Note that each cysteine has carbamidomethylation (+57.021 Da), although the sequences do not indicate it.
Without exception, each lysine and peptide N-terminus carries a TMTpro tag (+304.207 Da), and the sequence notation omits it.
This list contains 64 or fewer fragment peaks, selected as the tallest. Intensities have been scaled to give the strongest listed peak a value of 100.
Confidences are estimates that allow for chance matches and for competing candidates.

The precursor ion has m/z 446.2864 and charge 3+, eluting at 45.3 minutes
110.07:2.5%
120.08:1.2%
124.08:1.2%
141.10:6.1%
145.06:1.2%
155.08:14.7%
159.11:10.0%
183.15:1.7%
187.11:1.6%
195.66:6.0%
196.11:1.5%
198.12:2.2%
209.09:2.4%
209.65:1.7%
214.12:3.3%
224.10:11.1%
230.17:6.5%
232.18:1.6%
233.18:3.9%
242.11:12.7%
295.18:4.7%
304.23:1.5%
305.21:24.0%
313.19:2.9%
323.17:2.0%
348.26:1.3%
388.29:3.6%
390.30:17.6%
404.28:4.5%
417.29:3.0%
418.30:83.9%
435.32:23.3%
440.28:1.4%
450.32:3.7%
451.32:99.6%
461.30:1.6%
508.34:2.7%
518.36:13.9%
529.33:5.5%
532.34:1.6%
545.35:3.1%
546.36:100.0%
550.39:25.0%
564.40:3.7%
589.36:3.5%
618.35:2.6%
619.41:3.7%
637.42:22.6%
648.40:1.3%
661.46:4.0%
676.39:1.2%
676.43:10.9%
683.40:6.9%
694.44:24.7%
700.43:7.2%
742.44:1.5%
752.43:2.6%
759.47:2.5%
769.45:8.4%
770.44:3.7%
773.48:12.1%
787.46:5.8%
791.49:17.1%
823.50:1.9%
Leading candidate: LQPGSVK (prob. 50%); alternatively IQPGSVK (prob. 50%)
Ions assigned (first sequence): [(145.06, "internal-GS"), (155.08, "internal-PG"), (159.11, "internal-SV-CO"), (187.11, "internal-SV"), (224.10, "internal-PGS-H2O"), (242.11, "internal-PGS"), (305.21, "tag ion"), (390.30, "a1"), (418.30, "b1"), (440.28, "p-H2O^3+"), (451.32, "y1"), (518.36, "a2"), (529.33, "b2-NH3"), (546.36, "b2"), (550.39, "y2"), (619.41, "y3-H2O"), (637.42, "y3"), (676.43, "y4-H2O"), (683.40, "b4-NH3"), (694.44, "y4"), (700.43, "b4"), (759.47, "a5"), (769.45, "b5-H2O"), (770.44, "b5-NH3"), (773.48, "y5-H2O"), (787.46, "b5"), (791.49, "y5")]

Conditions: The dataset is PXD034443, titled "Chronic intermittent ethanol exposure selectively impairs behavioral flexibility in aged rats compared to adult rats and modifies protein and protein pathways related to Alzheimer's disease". Taxon: Rattus norvegicus. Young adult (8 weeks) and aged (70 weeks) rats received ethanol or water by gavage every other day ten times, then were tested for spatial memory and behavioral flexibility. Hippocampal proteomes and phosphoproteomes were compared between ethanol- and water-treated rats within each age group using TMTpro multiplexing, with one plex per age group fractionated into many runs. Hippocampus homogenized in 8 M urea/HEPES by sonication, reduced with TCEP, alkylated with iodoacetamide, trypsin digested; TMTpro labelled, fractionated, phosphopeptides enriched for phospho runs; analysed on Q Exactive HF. Conditions of this sample: material: hippocampus; time: aged (70 weeks old at start); tmt mix: ethanol gavage and water gavage rats; fraction: 12. Digest: trypsin. Measured on Q Exactive HF.